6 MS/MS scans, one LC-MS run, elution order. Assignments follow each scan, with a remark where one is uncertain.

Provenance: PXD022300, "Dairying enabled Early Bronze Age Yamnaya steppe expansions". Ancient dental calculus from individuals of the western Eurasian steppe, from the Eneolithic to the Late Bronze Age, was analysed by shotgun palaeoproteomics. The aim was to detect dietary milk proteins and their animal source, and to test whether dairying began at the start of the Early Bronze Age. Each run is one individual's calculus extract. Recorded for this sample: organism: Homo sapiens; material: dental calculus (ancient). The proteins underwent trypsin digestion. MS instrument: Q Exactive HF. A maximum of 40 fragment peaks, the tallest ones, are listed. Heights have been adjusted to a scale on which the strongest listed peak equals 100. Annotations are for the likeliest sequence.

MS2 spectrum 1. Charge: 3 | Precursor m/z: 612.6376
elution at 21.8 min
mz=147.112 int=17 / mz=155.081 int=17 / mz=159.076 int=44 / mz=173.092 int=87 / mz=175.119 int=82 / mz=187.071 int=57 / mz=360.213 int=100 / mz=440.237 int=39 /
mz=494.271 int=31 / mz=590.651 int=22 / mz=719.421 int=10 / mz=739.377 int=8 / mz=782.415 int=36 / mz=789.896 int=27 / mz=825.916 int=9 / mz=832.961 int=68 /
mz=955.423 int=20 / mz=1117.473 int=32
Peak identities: {"155.081": "int. AT-H2O", "159.076": "a2", "173.092": "int. AT", "175.119": "y1", "187.071": "b2", "360.213": "y6 2+", "494.271": "y4", "719.421": "y6", "739.377": "y13 2+", "789.896": "y14 2+", "1117.473": "b11"}
Candidate: DAATDVASRN(deam)DPKYVGR [medium]
Measured neutral mass: 1834.891 Da

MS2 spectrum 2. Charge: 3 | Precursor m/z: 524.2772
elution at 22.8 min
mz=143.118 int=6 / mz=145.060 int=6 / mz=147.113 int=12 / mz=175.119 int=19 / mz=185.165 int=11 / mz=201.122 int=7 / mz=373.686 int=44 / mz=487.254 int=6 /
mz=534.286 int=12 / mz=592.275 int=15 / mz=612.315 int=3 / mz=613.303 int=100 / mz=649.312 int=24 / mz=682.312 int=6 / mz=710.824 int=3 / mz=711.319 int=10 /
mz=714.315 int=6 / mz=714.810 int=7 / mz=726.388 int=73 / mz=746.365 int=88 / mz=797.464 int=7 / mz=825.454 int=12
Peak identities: {"147.113": "y1", "201.122": "y2-NH3", "373.686": "y8 2+", "534.286": "y6", "613.303": "b7", "649.312": "y7", "726.388": "b8", "746.365": "y8", "797.464": "a9", "825.454": "b9"}
Candidate: ARAGAAN(deam)IVPN(deam)STGAAK [fairly high]
PTMs: deamidation on N7 and deamidation on N11
Backbone bonds with an ion: 6 of 16
Measured neutral mass: 1569.810 Da

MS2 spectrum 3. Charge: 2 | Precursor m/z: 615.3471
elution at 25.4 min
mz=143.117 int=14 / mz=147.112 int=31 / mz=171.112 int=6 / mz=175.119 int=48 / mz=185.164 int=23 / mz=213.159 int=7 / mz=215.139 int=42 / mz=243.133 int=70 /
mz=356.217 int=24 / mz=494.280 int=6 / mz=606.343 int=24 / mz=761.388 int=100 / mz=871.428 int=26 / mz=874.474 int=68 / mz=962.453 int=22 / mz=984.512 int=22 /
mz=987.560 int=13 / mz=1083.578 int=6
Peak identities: {"143.117": "int. IG-CO", "147.112": "y1", "171.112": "int. IG", "215.139": "a2", "243.133": "b2", "356.217": "b3", "494.280": "y9 2+", "606.343": "parent-H2O 2+", "761.388": "y7", "874.474": "y8", "987.560": "y9", "1083.578": "b10"}
Candidate: Q(deam)LIIGDRQTGK [medium]; or ELIIGDRQTGK [very low]
More than one sequence is compatible with the scan.
Measured neutral mass: 1228.680 Da

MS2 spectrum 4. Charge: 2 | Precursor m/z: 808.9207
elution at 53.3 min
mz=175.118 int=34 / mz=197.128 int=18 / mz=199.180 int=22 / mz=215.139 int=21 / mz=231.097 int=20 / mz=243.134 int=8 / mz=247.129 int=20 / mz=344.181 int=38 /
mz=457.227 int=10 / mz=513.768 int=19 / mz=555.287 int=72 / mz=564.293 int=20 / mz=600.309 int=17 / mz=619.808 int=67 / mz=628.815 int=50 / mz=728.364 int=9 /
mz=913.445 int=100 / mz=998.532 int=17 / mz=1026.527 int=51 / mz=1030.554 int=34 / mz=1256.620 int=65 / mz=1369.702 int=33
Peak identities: {"197.128": "int. IT-H2O", "215.139": "int. IT", "231.097": "int. TE", "243.134": "int. EL", "247.129": "y2", "344.181": "int. ITE", "457.227": "b10 2+", "513.768": "b11 2+", "555.287": "b12-H2O 2+", "564.293": "b12 2+", "600.309": "b6", "619.808": "b13-H2O 2+", "628.815": "b13 2+", "728.364": "b8", "913.445": "b10", "998.532": "a11", "1026.527": "b11", "1256.620": "b13", "1369.702": "b14"}
Candidate: EGGRTVGAGQITELID via the M+1 peak [low]; or EGGRTVGAGQITELLD via the M+1 peak [low]
Leucine and isoleucine cannot be told apart here.
Measured neutral mass: 1615.827 Da (M+1 peak)

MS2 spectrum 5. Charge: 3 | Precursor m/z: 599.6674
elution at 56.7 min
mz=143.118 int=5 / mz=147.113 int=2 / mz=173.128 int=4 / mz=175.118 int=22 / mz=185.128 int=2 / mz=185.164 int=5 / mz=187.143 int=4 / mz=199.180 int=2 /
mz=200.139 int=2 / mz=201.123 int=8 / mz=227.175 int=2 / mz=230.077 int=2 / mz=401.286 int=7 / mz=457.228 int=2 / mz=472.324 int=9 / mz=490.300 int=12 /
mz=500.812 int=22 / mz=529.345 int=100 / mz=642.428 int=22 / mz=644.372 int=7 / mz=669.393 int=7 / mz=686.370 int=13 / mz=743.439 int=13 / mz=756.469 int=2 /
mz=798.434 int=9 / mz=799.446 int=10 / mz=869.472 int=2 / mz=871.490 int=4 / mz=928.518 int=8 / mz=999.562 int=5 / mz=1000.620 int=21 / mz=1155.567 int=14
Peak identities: {"175.118": "y1", "185.128": "int. AL", "199.180": "int. LL-CO", "227.175": "int. LL", "230.077": "int. DN", "401.286": "y3", "472.324": "y4", "529.345": "y5", "642.428": "y6", "669.393": "b6", "756.469": "y7", "798.434": "b7", "869.472": "b8", "871.490": "y8", "928.518": "y9", "999.562": "y10", "1155.567": "b11"}
Candidate: KLLDQAQ(deam)AGDNIGALLR [low]; or KLLDQAQ(deam)AGDNIGALIR [low]
Leucine and isoleucine cannot be told apart here.
Measured neutral mass: 1795.980 Da

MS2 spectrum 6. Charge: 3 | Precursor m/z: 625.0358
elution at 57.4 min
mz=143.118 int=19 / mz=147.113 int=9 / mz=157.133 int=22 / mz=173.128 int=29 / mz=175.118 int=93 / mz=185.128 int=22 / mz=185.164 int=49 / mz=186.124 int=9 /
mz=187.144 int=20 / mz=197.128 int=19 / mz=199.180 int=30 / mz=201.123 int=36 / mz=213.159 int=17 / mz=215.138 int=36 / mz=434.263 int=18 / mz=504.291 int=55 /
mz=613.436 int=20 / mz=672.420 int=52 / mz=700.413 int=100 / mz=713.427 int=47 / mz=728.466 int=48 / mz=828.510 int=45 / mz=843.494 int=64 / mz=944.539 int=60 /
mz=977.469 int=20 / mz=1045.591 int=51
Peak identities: {"175.118": "y1", "185.164": "int. LV-CO", "197.128": "int. PV", "213.159": "int. LV", "504.291": "b4", "613.436": "y5", "672.420": "a6", "700.413": "b6", "728.466": "y6", "828.510": "b7", "843.494": "y7", "944.539": "y8", "1045.591": "y9"}
Candidate: SRFLPVKTTN(deam)DLLLVR [high]
PTMs: deamidation on N10
Backbone bonds with an ion: 8 of 15
Measured neutral mass: 1872.086 Da